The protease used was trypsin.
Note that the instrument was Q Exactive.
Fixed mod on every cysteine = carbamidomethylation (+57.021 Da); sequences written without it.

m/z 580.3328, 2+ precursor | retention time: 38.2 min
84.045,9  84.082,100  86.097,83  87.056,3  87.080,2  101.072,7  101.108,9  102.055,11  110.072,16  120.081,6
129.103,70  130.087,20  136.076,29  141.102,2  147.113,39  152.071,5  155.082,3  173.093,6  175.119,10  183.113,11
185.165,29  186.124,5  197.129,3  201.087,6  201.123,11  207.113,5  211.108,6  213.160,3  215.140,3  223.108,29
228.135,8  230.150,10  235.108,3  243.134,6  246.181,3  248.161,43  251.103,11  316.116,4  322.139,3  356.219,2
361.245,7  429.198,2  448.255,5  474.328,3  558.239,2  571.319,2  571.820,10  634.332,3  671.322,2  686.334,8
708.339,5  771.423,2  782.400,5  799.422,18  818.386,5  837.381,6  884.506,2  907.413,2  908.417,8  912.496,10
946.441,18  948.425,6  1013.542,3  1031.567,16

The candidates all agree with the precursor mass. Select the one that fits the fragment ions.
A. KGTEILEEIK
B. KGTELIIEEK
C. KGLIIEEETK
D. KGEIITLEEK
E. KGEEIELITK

E = KGEEIELITK.

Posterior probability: 99%
Interpreted peaks: imm. K-NH3 = 84.082 | imm. L/I = 86.097 | y1-H2O = 129.103 | y2 = 248.161 | y1 = 147.113 | y1-NH3 = 130.087 | b7 = 799.422 | y9 = 1031.567 | imm. E = 102.055 | y2-H2O = 230.150 | b8 = 912.496 | precursor-NH3++ = 571.820 | a1 = 101.108 | imm. E-H2O = 84.045 | b6 = 686.334 | y3 = 361.245 | b2 = 186.124 | b7-NH3 = 782.400 | int(GEE) = 316.116 | y4 = 474.328 | b9 = 1013.542 | a8 = 884.506 | int(IEL) = 356.219 | a7 = 771.423 | int(GEEI) = 429.198